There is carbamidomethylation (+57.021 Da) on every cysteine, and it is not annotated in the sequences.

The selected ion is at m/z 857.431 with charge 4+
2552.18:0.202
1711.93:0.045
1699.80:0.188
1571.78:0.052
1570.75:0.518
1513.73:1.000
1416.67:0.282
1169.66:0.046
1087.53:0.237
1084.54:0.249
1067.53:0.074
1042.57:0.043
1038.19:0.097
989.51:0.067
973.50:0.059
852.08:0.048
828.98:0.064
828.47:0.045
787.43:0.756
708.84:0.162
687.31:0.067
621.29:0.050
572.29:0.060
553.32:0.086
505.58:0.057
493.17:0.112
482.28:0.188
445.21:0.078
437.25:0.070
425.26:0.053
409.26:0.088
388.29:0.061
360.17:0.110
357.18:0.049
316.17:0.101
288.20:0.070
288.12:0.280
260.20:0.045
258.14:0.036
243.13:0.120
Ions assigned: 1513.73 y14, 787.43 y7, 1570.75 y15, 1416.67 y13, 1087.53 y10, 482.28 y4, 1699.80 y16, 708.84 y13 2+, 243.13 internal LE, 316.17 b3, 553.32 y5, 445.21 b4, 1067.53 b10-H2O, 288.20 y2, 973.50 y9, 425.26 y3, 357.18 internal LEN
Proposed sequence: AMLENELAGRPLVGYIEGPPTMNGEPHAGHLR
Reliability: 90%
Could also be: none
Modifications: none
Intensity explained: 67%
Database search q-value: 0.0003
From protein: Isoleucine--tRNA ligase (ileS, A0A060HNV1)
Residues: 27-58
Precursor neutral mass: 3425.695 Da

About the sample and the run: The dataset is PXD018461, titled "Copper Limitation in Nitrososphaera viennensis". Origin (species): Nitrososphaera viennensis EN76. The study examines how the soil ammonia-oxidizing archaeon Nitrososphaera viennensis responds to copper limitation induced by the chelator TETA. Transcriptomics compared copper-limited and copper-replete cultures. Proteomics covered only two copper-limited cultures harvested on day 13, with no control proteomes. Experimental condition: strain: EN76; material: cells; treatment: copper limitation (TETA chelator); time: 13 days; extract: TRIzol protein extract. The digest was prepared with trypsin. The data come from Q Exactive Plus. Note that fragments of known charge are reported as if singly charged.